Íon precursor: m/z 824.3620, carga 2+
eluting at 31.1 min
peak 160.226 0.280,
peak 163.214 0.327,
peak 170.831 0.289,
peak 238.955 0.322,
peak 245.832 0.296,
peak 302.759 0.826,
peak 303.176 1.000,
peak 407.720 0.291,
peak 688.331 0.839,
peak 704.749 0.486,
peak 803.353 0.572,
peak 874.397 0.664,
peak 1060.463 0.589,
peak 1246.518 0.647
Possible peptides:
1. AASATGEDAADGAAADQR: 90%
Formula: C63H102N22O30
Theoretical neutral mass: 1646.7132 Da
Mass error: -2.3 ppm
Intensity explained: 58%
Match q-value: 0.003
Source protein: Paladin (CHLRE_01g054800v5, A0A2K3E8A8)
Residues: 708-725
Precursor neutral mass: 1646.709 Da
Residues the ladder does not order: A1-T5, G6-E7, D8-A9, G12-D16, Q17-R18
Labelled peaks: y2 303.176 | y7 688.331 | y8 803.353 | y9 874.397 | y11 1060.463 | y13 1246.518

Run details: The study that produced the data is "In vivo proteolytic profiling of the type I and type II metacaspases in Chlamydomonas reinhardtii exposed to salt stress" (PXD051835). The sample was sourced from Chlamydomonas reinhardtii. Conditions of this sample: material: cells; extract: N-terminal peptides enriched by strong cation exchange; mix: wild type (light label) and metacaspase mutant (heavy label). Proteins were digested with trypsin. Instrument: Q Exactive HF; fragmentation: HCD.